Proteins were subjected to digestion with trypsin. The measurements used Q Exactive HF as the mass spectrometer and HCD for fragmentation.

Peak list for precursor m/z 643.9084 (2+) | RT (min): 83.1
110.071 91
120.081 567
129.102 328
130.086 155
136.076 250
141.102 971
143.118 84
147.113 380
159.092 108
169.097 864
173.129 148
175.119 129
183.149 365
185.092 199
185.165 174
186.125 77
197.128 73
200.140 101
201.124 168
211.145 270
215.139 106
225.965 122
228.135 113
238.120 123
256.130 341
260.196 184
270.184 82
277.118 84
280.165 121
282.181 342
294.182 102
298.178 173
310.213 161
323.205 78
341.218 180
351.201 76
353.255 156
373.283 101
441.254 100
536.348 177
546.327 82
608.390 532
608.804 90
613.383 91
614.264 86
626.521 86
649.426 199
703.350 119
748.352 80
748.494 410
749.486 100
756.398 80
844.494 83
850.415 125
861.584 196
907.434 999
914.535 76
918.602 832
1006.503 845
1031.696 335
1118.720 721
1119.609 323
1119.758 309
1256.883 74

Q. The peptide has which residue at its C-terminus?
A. The residue is lysine (K).

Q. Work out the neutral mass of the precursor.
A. 1285.802 Da. Working: subtract the proton mass 1.00728 from the m/z, then multiply by 2.

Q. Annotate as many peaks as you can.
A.
* 147.113 = y1+
* 260.196 = y2+
* 373.283 = y3+
* 536.348 = y4+
* 649.426 = y5+
* 748.494 = y6+
* 861.584 = y7+
* 918.602 = y8+
* 1031.696 = y9+
* 1118.720 = y10+
* 608.390 = y11++
* 169.097 = b2+
* 256.130 = b3+
* 914.535 = b9+
* 129.102 = y1-H2O+
* 130.086 = y1-NH3+
* 238.120 = b3-H2O+
* 351.201 = b4-H2O+
* 141.102 = a2+
* 228.135 = a3+
* 173.129 = internal SL-CO
* 185.092 = internal PS
* 201.124 = internal SL
* 280.165 = internal PSL-H2O
* 298.178 = internal PSL
* 136.076 = immonium Y

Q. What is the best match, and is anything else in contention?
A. APSLGLVLYLLK
How sure: 99%
Alternative assignments: n/a
Likely interfering peptide: APLVGFFDFFK (2+, m/z 644.34): b3+ 282.181, y2+ 294.182, y5+ 703.350, y6+ 850.415, y7+ 907.434, y8+ 1006.503